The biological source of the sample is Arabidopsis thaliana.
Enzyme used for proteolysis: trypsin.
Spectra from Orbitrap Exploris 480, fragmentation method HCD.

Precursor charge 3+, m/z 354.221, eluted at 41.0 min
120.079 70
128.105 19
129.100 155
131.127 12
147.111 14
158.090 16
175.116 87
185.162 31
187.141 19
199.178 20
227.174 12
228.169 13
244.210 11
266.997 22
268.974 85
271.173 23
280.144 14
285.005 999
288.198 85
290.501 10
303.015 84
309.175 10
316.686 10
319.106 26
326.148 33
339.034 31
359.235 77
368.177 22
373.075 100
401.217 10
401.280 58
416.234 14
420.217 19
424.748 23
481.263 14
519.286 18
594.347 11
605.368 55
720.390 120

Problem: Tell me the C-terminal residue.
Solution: Arginine, i.e. R.

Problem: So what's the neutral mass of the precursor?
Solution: A neutral mass of 1059.641 Da follows from (m/z − 1.00728) × 3.

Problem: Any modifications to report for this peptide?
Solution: No, none.

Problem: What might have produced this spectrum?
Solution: LVKDGFIIR (0.99)

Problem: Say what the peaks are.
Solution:
120.079,imm(F)
158.090,y1-NH3
175.116,y1
185.162,a2
271.173,y2-NH3
288.198,y2
401.280,y3
416.234,y7-NH3²⁺
424.748,y7²⁺
605.368,y5
720.390,y6

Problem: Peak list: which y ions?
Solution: y1, y2, y3, y5, y6 and y7.

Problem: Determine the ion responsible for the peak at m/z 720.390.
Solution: mz=720.390; ion=y6; description=the last 6 residues (DGFIIR), charge 1+

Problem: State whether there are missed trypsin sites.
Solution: Missed cleavage count: 1; located after K3.

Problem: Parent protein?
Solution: Large ribosomal subunit protein eL19x (RPL19A, Q9SRX2), residues 44 to 52 (other genes whose proteins hold it: 5).